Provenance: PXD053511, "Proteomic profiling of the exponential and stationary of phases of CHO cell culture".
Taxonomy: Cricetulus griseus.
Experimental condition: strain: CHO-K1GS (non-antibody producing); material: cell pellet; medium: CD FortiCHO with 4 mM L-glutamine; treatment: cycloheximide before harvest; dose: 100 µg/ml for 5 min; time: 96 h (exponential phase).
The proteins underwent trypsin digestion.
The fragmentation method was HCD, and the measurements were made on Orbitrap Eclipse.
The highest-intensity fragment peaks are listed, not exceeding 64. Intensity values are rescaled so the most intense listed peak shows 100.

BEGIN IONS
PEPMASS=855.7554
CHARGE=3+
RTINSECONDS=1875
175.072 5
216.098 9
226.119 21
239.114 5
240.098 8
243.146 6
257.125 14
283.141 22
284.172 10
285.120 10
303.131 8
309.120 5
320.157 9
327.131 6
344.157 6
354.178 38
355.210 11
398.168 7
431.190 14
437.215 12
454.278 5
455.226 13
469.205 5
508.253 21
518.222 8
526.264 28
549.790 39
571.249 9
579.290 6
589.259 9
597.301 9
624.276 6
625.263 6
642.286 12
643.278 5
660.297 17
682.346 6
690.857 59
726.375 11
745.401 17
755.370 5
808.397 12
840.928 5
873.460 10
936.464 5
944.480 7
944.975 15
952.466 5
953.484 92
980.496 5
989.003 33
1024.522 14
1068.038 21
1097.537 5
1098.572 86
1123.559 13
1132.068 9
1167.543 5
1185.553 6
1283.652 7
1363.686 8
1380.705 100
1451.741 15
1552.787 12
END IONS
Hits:
1. SSQQSAAPQQTAPGQPQQGSFVAHK [0.99]
Modifications: none
Calculated monoisotopic mass: 2564.2368 Da
Matched intensity: 87%
Bonds covered: 17 of 24
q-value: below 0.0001
Organism: Cricetulus griseus
Order taken from the database: P8-Q9, G14-Q15, P16-Q17, G19-F21, H24-K25
Assigned peaks: 284.172 -> y2, 355.210 -> y3, 454.278 -> y4, 745.401 -> y7, 873.460 -> y8, 1098.572 -> y10, 549.790 -> y10++, 1283.652 -> y12, 1380.705 -> y13, 690.857 -> y13++, 1451.741 -> y14, 726.375 -> y14++, 1552.787 -> y15, 840.928 -> y16++, 953.484 -> y18++, 989.003 -> y19++, 1024.522 -> y20++, 1068.038 -> y21++, 1132.068 -> y22++, 175.072 -> b2, 303.131 -> b3, 431.190 -> b4, 518.222 -> b5, 589.259 -> b6, 660.297 -> b7, 1185.553 -> b12, 1363.686 -> y13-NH3, 682.346 -> y13-NH3++, 944.480 -> y18-H2O++, 944.975 -> y18-NH3++, 980.496 -> y19-NH3++, 1123.559 -> y22-NH3++, 285.120 -> b3-H2O, 571.249 -> b6-H2O, 642.286 -> b7-H2O, 1167.543 -> b12-H2O, 216.098 -> internal SQ, 226.119 -> internal PQ, 257.125 -> internal QQ, 283.141 -> internal PGQ, 344.157 -> internal SQQ, 354.178 -> internal PQQ, 455.226 -> internal PQQT, 508.253 -> internal PGQPQ, 526.264 -> internal PQQTA